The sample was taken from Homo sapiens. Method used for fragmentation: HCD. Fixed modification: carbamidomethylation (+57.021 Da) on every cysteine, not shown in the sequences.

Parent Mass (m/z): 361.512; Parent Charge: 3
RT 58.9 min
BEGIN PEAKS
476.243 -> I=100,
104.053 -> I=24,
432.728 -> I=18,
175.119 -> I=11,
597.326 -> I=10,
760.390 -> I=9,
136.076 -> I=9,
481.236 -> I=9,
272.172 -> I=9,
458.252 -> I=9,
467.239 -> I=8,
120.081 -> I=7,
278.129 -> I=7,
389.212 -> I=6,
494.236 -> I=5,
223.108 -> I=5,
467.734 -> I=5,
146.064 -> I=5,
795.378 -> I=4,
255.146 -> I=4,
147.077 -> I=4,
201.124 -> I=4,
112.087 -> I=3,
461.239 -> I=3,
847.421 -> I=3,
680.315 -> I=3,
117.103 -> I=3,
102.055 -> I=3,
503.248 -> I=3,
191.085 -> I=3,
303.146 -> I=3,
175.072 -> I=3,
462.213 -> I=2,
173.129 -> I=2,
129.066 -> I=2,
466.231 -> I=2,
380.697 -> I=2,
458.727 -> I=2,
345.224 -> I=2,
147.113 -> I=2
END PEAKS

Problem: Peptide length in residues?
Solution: It has 8 residues.

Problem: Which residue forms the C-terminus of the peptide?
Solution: R = arginine.

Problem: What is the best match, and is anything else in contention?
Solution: MSSYRWPR
Match probability: 0.99

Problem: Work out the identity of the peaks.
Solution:
104.053,imm. M
112.087,imm. R-NH3
136.076,imm. Y
147.077,internal SS-CO
175.072,internal SS
175.119,y1
191.085,a2
255.146,y2-NH3
272.172,y2
380.697,y5-NH3++
389.212,y5++
432.728,y6++
458.252,y3
467.239,y7-H2O++
467.734,y7-NH3++
476.243,y7++
494.236,internal SSYR
597.326,y4-NH3
760.390,y5-NH3
847.421,y6-NH3